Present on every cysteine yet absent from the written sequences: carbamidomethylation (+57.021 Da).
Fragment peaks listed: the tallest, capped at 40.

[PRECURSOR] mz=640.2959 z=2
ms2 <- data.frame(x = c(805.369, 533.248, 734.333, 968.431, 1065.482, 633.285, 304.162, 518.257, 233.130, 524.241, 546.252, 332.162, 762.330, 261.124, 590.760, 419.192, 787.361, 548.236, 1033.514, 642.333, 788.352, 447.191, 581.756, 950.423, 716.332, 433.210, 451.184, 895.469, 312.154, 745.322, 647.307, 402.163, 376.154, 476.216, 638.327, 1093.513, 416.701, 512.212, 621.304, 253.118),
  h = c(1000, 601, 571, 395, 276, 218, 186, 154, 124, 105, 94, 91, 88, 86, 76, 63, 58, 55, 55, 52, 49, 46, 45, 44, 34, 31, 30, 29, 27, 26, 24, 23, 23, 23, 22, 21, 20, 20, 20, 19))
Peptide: VDPYATDVDER (confident, 99%)
PTMs: none
Calculated mass: 1278.5728 Da
Error: +3.5 ppm
Matched intensity: 94%
Neutral mass: 1278.577 Da
Stretches of unproven order: E10-R11
Identified fragments: int. PY-CO at 233.130, int. PY at 261.124, y2 at 304.162, b3 at 312.154, int. PYA at 332.162, int. DPY at 376.154, y3-NH3 at 402.163, y3 at 419.192, int. PYAT at 433.210, int. DPYA at 447.191, int. YATD at 451.184, y4 at 518.257, y9-H2O²⁺ at 524.241, y9²⁺ at 533.248, b5 at 546.252, int. PYATD at 548.236, y10-H2O²⁺ at 581.756, y10²⁺ at 590.760, y5 at 633.285, b6 at 647.307, y6-H2O at 716.332, y6 at 734.333, b7 at 762.330, y7-H2O at 787.361, y7-NH3 at 788.352, y7 at 805.369, y8-H2O at 950.423, y8 at 968.431, y9 at 1065.482

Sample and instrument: The sample was obtained from Adineta vaga. Conditions of this sample: material: whole animal soluble protein extract. The proteins were cleaved with trypsin. These spectra were measured on timsTOF Pro.